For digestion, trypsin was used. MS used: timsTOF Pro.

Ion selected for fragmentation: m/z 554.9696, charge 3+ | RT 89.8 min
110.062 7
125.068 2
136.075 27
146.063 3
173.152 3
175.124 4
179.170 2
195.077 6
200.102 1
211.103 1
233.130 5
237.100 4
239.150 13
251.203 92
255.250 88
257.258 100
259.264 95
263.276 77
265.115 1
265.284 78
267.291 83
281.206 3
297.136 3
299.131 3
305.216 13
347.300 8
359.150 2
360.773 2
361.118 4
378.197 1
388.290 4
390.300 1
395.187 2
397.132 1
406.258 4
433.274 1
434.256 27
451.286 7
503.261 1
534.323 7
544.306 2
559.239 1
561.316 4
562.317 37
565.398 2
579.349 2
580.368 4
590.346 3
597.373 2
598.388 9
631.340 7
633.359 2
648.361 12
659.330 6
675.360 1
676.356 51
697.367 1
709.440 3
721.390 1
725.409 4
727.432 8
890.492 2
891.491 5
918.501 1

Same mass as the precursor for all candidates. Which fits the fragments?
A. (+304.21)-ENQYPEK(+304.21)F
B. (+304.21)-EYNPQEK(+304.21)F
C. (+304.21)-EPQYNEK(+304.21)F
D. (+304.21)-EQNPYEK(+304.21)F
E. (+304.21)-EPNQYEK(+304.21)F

D.

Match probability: 0.99
Ion assignments: 136.08 -> imm(Y), 305.22 -> whole tag, 406.26 -> a1, 434.26 -> b1, 534.32 -> a2, 544.31 -> b2-H2O, 562.32 -> b2, 598.39 -> y2, 648.36 -> a3, 659.33 -> b3-NH3, 676.36 -> b3, 727.43 -> y3, 890.49 -> y4